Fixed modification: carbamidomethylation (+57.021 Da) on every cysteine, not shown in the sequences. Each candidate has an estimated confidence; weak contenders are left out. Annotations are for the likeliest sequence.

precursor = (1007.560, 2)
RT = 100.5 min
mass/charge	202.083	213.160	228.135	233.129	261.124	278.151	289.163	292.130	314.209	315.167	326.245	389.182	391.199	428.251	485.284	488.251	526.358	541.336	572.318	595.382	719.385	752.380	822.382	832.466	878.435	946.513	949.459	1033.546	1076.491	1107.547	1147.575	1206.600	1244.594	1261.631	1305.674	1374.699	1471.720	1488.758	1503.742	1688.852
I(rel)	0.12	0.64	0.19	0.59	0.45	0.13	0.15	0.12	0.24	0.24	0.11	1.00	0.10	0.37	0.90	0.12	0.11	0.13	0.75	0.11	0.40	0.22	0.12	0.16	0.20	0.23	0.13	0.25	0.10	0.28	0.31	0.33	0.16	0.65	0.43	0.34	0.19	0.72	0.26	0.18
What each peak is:
  202.083 internal NS
  213.160 b2
  228.135 internal NL
  289.163 y2
  314.209 internal LK(+72.02)
  315.167 internal K(+72.02)N
  326.245 b3
  428.251 internal LK(+72.02)N
  485.284 y4
  526.358 b4
  541.336 internal LK(+72.02)NL
  572.318 y5
  719.385 y6
  832.466 y7
  946.513 y8
  1033.546 y9
  1244.594 y11-NH3
  1261.631 y11
  1471.720 y13-NH3
  1488.758 y13
Best match: LVLK(+72.02)NLNNSNLFSPVNR, 75%
Measured neutral mass: 2013.105 Da

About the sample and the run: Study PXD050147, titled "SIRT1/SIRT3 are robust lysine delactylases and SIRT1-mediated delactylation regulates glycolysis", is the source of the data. Material from Homo sapiens was analysed. Sample details: strain: HepG2; material: cells; health: hepatoblastoma; genotype: SIRT1 knockout; extract: lysine lactylation peptide enrichment (pan anti-Kla). Digestion enzyme: trypsin. How were the spectra acquired? On Q Exactive HF, using HCD.